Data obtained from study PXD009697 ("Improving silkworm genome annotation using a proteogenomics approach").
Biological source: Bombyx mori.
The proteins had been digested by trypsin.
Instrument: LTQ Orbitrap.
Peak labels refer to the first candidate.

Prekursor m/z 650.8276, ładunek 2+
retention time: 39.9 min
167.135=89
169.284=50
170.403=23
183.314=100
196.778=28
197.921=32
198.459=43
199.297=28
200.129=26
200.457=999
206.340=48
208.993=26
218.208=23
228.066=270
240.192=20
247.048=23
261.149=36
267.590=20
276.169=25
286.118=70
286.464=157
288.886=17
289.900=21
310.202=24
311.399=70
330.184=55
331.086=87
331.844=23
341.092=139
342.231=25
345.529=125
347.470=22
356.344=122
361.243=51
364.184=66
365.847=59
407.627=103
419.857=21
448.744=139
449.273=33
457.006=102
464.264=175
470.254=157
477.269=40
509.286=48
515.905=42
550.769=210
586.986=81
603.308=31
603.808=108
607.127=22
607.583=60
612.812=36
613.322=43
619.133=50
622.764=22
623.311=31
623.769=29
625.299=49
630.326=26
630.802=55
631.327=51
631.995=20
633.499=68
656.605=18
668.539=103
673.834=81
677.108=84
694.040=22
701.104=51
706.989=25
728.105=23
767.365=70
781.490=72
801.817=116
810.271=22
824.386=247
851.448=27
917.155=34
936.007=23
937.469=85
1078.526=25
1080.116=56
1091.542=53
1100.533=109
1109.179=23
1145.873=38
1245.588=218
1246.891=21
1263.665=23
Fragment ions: 623.311 y5 | 767.365 y7 | 824.386 y8 | 937.469 y9 | 1100.533 y10 | 550.769 y10^2+ | 364.184 b3 | 477.269 b4 | 449.273 a4
Suggested sequence: TVYIGGSDGLYR (fair, 75%)